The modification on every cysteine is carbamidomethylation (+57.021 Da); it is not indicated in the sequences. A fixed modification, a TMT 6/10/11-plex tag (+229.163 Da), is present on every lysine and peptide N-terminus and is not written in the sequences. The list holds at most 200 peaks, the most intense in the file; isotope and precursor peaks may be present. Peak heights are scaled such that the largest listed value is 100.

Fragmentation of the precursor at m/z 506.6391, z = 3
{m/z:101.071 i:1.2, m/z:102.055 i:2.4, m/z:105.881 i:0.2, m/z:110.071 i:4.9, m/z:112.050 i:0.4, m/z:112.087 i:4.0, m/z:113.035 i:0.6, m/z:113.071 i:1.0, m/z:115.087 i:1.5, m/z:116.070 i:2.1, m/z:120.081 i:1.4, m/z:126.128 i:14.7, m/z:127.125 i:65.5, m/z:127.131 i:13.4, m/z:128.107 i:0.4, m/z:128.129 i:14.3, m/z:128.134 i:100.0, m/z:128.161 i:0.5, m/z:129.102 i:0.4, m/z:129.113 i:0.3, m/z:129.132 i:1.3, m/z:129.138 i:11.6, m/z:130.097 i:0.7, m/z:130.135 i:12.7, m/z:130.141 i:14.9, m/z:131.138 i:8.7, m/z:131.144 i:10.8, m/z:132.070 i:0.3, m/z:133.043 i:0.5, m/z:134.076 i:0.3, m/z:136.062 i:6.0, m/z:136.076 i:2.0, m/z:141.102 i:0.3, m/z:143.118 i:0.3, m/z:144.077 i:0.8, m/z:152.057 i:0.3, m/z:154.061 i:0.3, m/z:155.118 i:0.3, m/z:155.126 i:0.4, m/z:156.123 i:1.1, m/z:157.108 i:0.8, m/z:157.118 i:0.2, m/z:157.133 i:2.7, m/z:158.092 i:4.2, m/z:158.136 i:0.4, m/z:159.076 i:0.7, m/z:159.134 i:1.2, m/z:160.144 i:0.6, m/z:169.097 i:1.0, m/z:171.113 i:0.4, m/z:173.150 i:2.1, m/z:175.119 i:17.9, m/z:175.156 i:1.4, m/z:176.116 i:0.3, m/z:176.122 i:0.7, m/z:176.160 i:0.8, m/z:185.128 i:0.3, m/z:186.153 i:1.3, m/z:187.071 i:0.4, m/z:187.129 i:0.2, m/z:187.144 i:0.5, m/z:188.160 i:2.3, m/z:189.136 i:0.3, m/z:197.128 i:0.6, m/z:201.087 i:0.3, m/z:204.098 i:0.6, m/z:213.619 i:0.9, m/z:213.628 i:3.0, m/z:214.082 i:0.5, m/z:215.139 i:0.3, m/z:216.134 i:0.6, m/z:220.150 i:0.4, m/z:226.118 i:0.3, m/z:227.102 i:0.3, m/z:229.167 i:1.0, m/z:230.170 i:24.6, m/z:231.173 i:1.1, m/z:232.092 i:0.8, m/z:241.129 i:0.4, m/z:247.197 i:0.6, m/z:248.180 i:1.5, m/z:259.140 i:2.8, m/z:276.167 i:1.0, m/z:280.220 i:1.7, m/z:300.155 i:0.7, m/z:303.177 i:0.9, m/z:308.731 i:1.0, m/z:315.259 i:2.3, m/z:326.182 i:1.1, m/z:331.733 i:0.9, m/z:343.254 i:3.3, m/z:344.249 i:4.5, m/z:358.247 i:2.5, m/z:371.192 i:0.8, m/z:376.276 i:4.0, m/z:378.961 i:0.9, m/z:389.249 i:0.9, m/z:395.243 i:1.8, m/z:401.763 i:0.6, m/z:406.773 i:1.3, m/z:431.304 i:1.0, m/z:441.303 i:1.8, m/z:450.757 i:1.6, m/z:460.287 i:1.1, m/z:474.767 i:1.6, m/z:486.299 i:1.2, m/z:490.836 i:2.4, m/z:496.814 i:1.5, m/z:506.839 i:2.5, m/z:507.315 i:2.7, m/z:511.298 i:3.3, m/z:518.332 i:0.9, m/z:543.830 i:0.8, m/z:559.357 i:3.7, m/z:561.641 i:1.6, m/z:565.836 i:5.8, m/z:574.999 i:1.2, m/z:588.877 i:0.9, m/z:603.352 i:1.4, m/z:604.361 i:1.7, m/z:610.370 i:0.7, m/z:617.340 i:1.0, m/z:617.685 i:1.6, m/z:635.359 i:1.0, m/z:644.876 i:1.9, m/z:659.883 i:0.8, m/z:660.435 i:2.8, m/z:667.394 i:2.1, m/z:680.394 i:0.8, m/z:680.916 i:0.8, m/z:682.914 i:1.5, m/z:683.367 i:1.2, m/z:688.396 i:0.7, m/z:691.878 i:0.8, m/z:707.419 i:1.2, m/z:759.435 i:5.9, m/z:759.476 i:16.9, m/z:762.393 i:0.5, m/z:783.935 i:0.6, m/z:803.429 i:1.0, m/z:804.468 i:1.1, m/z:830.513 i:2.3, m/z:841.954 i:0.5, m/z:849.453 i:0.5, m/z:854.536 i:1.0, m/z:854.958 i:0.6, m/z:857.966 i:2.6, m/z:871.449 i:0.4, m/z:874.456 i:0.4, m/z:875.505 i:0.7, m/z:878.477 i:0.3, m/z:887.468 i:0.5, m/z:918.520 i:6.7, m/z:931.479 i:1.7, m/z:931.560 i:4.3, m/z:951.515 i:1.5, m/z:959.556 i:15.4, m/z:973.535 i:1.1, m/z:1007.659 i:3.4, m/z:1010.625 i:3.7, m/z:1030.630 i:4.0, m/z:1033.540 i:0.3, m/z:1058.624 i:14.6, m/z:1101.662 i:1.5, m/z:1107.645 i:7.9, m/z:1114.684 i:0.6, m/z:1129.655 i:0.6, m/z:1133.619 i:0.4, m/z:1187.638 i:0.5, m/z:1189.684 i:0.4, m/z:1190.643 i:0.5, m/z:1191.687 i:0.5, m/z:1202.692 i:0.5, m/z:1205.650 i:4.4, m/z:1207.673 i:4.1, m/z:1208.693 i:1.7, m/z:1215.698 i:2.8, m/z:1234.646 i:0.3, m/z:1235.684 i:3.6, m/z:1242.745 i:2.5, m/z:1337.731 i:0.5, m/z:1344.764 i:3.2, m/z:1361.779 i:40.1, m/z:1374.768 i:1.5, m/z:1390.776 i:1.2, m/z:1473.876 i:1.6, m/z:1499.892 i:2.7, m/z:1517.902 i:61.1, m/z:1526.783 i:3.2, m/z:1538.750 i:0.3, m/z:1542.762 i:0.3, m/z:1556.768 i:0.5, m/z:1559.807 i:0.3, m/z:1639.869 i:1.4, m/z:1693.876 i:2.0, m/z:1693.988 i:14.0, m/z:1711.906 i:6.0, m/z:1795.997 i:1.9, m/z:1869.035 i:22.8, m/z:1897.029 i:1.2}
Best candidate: KGDAEVAITR
P(correct): 99%
Formula: C60[13C]8H118N16[15N]2O20
Mass error: -1.6 ppm
Explained intensity: 61%
Cleavages seen: 9 of 9
Protein match: ABC-type organic anion transporter ABCA8 (ABCA8, O94911)
Taxon: Homo sapiens
Neutral mass: 1516.895 Da
Residues whose order the peaks leave open: none
Fragment assignments: 102.055 imm(E), 112.087 imm(R-NH3), 126.128 reporter, 127.125 reporter, 127.131 reporter, 128.129 reporter, 128.134 reporter, 129.113 imm(R), 129.132 reporter, 129.138 reporter, 130.135 reporter, 130.141 reporter, 131.138 reporter, 131.144 reporter, 157.108 y1-H2O+, 158.092 y1-NH3+, 175.119 y1+, 176.122 y1+ iso1, 230.170 intact tag, 231.173 intact tag iso1, 259.140 y2-NH3+, 276.167 y2+, 300.155 internal AEV, 371.192 internal AEVA, 389.249 y3+, 460.287 y4+, 559.357 y5+, 688.396 y6+, 759.435 y7+, 759.476 b3+, 830.513 b4+, 874.456 y8+, 931.479 y9+, 931.560 a5+, 959.556 b5+, 1030.630 a6+, 1058.624 b6+, 1101.662 a7+, 1129.655 b7+, 1242.745 b8+, 1517.902 p+

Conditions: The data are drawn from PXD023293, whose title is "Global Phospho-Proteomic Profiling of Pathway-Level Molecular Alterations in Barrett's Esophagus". Taxon: Homo sapiens. Conditions of this sample: material: esophageal biopsy; multiplexed: Barrett's esophagus, paired adjacent normal and non-Barrett's control biopsies. Cleaved with trypsin. What were the spectra measured on? Q Exactive HF-X. These are deconvoluted peaks, so an ion of higher charge, the precursor included, can appear at its 1+ m/z.